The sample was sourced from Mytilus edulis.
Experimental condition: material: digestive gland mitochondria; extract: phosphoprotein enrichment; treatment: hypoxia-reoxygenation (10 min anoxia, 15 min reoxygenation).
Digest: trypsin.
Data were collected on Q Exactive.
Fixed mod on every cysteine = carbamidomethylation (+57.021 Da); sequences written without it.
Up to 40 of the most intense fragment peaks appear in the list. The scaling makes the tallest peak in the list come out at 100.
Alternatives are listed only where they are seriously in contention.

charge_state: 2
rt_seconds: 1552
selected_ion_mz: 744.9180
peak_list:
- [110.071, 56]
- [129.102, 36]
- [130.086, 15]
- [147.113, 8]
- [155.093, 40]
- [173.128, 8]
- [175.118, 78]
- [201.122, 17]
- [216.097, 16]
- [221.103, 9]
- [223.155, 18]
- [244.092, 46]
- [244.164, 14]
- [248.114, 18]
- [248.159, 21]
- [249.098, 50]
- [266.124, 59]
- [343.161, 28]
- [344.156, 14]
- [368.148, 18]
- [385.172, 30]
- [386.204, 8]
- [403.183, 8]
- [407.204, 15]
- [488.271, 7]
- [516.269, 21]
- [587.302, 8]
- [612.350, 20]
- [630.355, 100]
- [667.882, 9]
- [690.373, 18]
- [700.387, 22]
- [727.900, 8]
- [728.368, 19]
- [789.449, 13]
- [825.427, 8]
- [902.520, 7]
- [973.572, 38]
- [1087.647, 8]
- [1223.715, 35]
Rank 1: HQHIAIVSQQVTK
Reliability: 99%
Mods: none
Elemental formula: C65H109N21O19
Cleavages seen: 8 of 12
Annotation:
110.07,immonium H
129.10,y1-H2O
130.09,y1-NH3
147.11,y1
173.13,internal-VT-CO
201.12,internal-VT
216.10,internal-SQ
248.11,b2-H2O
248.16,y2
249.10,b2-NH3
266.12,b2
344.16,internal-SQQ
385.17,b3-H2O
403.18,b3
488.27,a4
516.27,b4
587.30,b5
612.35,y11²⁺
667.88,y12-NH3²⁺
690.37,y6
700.39,b6
789.45,y7
902.52,y8
973.57,y9
1223.72,y11